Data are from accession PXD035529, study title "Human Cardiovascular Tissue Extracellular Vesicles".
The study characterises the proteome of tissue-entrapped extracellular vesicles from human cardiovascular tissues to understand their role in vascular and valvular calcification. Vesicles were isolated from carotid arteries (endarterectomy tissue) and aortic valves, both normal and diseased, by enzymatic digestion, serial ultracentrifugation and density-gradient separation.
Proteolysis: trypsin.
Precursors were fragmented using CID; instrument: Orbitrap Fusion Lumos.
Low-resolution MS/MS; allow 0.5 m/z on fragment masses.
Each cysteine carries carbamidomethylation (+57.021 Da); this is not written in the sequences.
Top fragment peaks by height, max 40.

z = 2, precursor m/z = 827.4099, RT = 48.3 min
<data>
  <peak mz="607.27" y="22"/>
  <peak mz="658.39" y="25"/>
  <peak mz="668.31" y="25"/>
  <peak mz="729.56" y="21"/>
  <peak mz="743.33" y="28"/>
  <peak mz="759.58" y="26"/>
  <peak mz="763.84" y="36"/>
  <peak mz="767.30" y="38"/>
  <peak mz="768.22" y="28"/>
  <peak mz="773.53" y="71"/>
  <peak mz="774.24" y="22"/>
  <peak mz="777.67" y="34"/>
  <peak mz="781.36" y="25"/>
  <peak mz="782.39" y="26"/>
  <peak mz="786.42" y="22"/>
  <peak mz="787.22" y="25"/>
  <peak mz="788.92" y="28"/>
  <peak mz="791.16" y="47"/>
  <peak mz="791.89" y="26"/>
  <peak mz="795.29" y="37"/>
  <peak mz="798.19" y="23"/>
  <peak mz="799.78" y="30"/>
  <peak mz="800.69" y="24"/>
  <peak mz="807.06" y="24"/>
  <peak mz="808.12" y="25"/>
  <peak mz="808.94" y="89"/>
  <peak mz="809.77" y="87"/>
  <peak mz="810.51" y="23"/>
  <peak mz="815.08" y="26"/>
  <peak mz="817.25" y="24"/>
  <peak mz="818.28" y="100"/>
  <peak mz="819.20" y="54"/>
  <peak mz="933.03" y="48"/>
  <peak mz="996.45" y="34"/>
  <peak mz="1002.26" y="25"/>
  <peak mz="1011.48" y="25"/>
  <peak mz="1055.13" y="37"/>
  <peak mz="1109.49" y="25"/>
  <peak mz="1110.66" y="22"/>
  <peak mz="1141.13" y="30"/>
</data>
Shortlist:
- DNTTLLTQVQTTM(+31.99)R (confidence 0.35)
- another sequence or form (confidence 0.65)
Explained peaks: [(818.28, "precursor-H2O 2+"), (767.30, "y6"), (996.45, "y8"), (1109.49, "y9"), (658.39, "b6"), (668.31, "y5"), (1110.66, "y9 isotope")]